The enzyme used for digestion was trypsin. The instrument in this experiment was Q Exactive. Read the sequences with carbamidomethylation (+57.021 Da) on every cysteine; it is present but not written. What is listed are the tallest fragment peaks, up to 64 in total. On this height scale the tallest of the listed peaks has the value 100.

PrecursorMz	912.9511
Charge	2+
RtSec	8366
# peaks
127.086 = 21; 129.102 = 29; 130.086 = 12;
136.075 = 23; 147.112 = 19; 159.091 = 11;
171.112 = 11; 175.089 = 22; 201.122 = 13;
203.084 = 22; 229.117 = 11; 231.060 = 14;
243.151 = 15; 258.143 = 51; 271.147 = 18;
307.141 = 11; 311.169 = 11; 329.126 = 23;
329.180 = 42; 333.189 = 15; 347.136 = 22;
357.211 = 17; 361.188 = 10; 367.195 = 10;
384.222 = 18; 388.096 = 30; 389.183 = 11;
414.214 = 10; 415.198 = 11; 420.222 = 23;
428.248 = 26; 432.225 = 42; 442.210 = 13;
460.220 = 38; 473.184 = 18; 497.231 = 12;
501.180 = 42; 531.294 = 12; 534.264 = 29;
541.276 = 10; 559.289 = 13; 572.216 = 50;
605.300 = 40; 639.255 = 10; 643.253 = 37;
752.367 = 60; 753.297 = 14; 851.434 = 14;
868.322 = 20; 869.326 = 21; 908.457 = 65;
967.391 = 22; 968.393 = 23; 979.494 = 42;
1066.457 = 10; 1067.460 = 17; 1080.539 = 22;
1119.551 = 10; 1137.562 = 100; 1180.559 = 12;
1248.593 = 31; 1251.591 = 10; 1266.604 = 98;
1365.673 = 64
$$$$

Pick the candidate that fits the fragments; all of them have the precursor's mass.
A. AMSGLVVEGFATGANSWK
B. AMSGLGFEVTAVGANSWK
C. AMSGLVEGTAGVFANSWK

C, i.e. AMSGLVEGTAGVFANSWK.

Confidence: 99%
What each peak is: y11 at 1137.56 | y12 at 1266.60 | y8 at 908.46 | y13 at 1365.67 | y6 at 752.37 | internal SGL at 258.14 | a5 at 432.23 | y9 at 979.49 | internal TAGV at 329.18 | y5 at 605.30 | b5 at 460.22 | y12-H2O at 1248.59 | y1-H2O at 129.10 | y4 at 534.26 | y3 at 420.22 | b4-H2O at 329.13 | a2 at 175.09 | b2 at 203.08 | b4 at 347.14 | y10 at 1080.54 | y1 at 147.11 | internal SGLV at 357.21 | y2 at 333.19 | y7 at 851.43 | b5-H2O at 442.21 | b6 at 559.29 | internal VE-CO at 201.12 | a6 at 531.29 | y1-NH3 at 130.09 | internal GL at 171.11 | imm. W at 159.09 | internal MSGL at 389.18 | internal VE at 229.12 | y11-H2O at 1119.55 | b6-H2O at 541.28